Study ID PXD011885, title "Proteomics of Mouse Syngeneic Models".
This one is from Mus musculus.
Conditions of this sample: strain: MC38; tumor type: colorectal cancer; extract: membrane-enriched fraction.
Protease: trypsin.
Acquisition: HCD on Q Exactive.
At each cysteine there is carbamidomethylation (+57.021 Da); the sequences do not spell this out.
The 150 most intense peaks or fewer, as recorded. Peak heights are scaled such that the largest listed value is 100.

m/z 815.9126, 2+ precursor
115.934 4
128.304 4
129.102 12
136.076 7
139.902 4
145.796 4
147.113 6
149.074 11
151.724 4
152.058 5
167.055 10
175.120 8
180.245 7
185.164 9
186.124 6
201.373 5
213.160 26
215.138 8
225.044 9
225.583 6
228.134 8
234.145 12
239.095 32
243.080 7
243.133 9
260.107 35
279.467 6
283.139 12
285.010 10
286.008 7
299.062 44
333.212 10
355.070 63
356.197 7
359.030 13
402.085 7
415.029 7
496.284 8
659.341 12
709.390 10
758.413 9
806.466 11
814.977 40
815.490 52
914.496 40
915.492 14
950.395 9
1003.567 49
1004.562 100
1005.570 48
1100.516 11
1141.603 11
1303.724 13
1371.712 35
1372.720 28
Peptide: MQTENLGVVYYVSK
Match confidence: confident, 99%
Competing matches: n/a
Modified residues: none
Calculated mass: 1629.8072 Da
Precursor error: +2.1 ppm
Intensity explained: 25%
Cleavages seen: 8 of 13
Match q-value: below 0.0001
From protein: DnaJ homolog subfamily B member 14 (Dnajb14, Q149L6)
Protein positions: 289-302
Measured neutral mass: 1629.811 Da
Matched peaks:
ion	m/z
y1-H2O	129.102
immonium Y	136.076
y1	147.113
y2	234.145
b2-NH3	243.080
b2	260.107
y3	333.212
y4	496.284
y5	659.341
y6	758.413
y8	914.496
y8 13C	915.492
y12	1371.712
y12 13C	1372.720